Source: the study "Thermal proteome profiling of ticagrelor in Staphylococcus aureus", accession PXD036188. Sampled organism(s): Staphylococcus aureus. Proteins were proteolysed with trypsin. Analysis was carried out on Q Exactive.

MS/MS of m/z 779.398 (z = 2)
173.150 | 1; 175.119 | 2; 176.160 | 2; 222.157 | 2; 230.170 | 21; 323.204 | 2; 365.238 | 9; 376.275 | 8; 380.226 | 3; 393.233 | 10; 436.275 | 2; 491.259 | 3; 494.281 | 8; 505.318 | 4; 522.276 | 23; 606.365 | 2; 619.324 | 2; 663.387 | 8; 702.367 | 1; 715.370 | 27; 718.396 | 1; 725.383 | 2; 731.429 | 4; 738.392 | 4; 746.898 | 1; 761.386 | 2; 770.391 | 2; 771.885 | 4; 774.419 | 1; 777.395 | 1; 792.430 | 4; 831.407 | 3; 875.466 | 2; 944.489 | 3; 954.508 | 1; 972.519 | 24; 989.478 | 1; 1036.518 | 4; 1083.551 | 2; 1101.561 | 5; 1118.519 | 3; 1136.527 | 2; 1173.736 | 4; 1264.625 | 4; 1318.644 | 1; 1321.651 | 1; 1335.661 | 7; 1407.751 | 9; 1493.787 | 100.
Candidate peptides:
  [+229.1629]-YEPM[+15.9949]EGTEK[+229.1629] (99%)
Share of listed intensity explained: 42%
Backbone bonds with an ion: 8 of 8
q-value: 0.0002
Observed mass: 1556.781 Da
Stretches of unproven order: none
Annotated peaks:
173.150 | 1 n/a; 175.119 | 2 n/a; 176.160 | 2 n/a; 222.157 | 2 n/a; 230.170 | 21 cleaved tag; 323.204 | 2 n/a; 365.238 | 9 a1; 376.275 | 8 y1; 380.226 | 3 n/a; 393.233 | 10 b1; 436.275 | 2 n/a; 491.259 | 3 n/a; 494.281 | 8 a2; 505.318 | 4 y2; 522.276 | 23 b2; 606.365 | 2 y3; 619.324 | 2 b3; 663.387 | 8 y4; 702.367 | 1 b4-CH4SO; 715.370 | 27 n/a; 718.396 | 1 n/a; 725.383 | 2 n/a; 731.429 | 4 n/a; 738.392 | 4 n/a; 746.898 | 1 n/a; 761.386 | 2 n/a; 770.391 | 2 precursor-H2O++; 771.885 | 4 n/a; 774.419 | 1 y5-H2O; 777.395 | 1 n/a; 792.430 | 4 y5; 831.407 | 3 b5-CH4SO; 875.466 | 2 y6-CH4SO; 944.489 | 3 n/a; 954.508 | 1 n/a; 972.519 | 24 y7-CH4SO; 989.478 | 1 b7-CH4SO; 1036.518 | 4 y7; 1083.551 | 2 n/a; 1101.561 | 5 y8-CH4SO; 1118.519 | 3 b8-CH4SO; 1136.527 | 2 n/a; 1173.736 | 4 n/a; 1264.625 | 4 n/a; 1318.644 | 1 n/a; 1321.651 | 1 n/a; 1335.661 | 7 n/a; 1407.751 | 9 n/a; 1493.787 | 100 n/a.